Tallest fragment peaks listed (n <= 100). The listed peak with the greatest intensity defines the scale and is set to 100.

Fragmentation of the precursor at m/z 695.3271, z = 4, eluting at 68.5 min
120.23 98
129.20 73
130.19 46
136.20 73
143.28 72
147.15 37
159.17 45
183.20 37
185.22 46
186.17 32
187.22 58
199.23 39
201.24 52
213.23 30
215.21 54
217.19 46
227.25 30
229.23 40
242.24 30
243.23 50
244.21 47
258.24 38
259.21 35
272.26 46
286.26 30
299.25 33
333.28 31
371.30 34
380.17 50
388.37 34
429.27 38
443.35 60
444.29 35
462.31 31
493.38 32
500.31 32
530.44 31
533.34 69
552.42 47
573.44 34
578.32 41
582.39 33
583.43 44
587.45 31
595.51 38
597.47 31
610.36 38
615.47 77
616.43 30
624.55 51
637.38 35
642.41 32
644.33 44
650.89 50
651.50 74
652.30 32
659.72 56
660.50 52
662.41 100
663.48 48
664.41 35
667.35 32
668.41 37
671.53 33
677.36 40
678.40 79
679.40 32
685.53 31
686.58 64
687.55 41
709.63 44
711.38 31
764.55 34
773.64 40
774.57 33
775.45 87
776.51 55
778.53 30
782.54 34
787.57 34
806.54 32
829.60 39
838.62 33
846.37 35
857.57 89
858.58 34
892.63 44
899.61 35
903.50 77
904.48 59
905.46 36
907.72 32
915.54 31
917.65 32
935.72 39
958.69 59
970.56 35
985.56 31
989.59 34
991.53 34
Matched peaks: 147.15 y1+ +K | 333.28 y3+ +EG | 462.31 y4+ +E | 533.34 y5+ +A | 662.41 y6+ +E | 775.45 y7+ +L | 903.50 y9+ +GA | 243.23 b2+ +LE | 709.63 b12++ | 838.62 b14++ +EE | 129.20 y1-H2O+ | 215.21 a2+ | 663.48 y6+ 13C
Ranked matches: {"LEM(ox)EKEELQTAVEEAEGALEAEEGK": 0.99}
Modified residues: oxidation on M3 | Molecular formula: C115H188N28O49S | Calculated mass: 2777.2801 Da | Error: -0.3 ppm | Intensity explained: 17% | Bond coverage: 10 of 24 | Order not fixed by the main ion series: L1-E2, M3-V12, A15-E16, G17-A18, E23-G24

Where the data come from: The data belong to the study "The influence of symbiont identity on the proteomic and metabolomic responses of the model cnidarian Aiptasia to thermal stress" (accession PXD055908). Taxon: Exaiptasia diaphana. Conditions of this sample: material: host tissue fraction (symbionts removed). Proteolytic enzyme: trypsin. Acquisition: HCD on Orbitrap Fusion Lumos. Fragment masses are of low resolution, good to about 0.5 m/z.